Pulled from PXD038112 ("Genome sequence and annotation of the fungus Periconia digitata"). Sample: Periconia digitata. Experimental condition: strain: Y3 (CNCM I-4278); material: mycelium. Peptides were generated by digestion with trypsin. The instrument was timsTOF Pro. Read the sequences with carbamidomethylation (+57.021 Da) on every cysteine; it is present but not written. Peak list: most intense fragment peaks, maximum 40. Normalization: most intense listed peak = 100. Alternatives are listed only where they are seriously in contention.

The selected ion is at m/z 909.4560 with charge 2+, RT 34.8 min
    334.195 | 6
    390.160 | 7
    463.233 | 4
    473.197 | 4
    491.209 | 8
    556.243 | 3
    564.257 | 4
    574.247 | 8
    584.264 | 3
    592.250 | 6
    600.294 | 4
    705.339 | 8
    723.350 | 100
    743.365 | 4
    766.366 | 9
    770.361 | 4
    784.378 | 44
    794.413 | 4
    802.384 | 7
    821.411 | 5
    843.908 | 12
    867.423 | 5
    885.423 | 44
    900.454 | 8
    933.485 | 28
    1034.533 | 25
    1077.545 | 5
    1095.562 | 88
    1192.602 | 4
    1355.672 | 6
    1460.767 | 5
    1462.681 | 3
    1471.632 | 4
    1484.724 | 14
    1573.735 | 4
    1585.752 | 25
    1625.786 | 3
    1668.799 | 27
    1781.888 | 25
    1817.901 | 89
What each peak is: y3 +TTI 334.195, y4 +E 463.233, y6 +PY 723.350, y8 +PI 933.485, y9 +T 1034.533, b5 584.264, b7 +SI 784.378, b8 +T 885.423, b10 +PI 1095.562, b11 +P 1192.602, b12 +Y 1355.672, b13 +E 1484.724, b14 +T 1585.752, b15(2+) +T 843.908, y6-18 705.339, b7-18 766.366, b10-18 1077.545, b15-18 1668.799, precursor-18(2+) 900.454, precursor 1817.901, internal-PYE 390.160, internal-PYET 491.209, internal-PIPYE 600.294
Peptide call: DNKPESITPIPYETTI [99%]
Molecular formula: C81H128N18O29 | Calculated monoisotopic mass: 1816.9095 Da | Mass error: -6.6 ppm | Explained intensity: 86% | Bond coverage: 9 of 15 | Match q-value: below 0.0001 | Source protein: 60S ribosomal protein L21 (PDIGIT_LOCUS9054, A0A9W4UJD7) | Position in protein: 208-223 | Taxon: Periconia digitata